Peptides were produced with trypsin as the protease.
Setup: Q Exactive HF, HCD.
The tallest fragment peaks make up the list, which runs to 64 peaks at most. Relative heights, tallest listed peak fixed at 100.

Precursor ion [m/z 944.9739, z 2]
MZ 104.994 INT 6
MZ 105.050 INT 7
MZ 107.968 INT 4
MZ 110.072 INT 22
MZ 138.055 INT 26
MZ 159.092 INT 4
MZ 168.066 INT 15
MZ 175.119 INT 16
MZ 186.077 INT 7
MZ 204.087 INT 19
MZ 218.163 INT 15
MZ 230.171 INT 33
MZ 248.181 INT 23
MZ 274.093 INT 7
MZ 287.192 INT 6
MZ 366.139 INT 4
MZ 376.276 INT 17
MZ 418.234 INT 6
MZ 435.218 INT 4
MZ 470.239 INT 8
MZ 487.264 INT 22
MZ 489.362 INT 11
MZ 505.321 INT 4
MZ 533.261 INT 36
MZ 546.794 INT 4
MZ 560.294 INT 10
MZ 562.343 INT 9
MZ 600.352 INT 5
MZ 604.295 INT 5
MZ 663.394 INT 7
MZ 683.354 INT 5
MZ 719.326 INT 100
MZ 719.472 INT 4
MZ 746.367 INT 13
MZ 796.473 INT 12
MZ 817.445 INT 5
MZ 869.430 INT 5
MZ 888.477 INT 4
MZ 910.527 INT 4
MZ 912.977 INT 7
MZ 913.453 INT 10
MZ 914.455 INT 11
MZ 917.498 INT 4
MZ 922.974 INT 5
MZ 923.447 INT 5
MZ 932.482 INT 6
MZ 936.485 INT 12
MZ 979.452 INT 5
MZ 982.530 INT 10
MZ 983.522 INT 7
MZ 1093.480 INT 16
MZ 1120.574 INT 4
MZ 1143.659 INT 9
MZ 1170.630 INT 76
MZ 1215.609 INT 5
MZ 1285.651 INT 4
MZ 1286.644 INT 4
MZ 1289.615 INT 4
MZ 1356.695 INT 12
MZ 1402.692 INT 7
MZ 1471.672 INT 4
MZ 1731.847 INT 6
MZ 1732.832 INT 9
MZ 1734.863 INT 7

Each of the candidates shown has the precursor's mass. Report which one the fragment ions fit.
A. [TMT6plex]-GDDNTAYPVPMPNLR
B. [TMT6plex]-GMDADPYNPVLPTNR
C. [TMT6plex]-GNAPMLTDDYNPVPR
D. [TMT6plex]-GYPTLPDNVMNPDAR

Selected: B, [TMT6plex]-GMDADPYNPVLPTNR. Counting the matched b and y ions gives 2 for A, 16 for B, 2 for C and 2 for D.

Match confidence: confident
Fragment ions: {"175.119": "y1+", "230.171": "cleaved tag", "287.192": "b1+", "418.234": "b2+", "470.239": "y4-NH3+", "487.264": "y4+", "533.261": "b3+", "600.352": "y5+", "604.295": "b4+", "719.326": "b5+", "796.473": "y7+", "979.452": "b7+", "1093.480": "b8+", "1170.630": "y10+", "1285.651": "y11+", "1286.644": "y11+ isotope", "1289.615": "b10+", "1356.695": "y12+", "1402.692": "b11+"}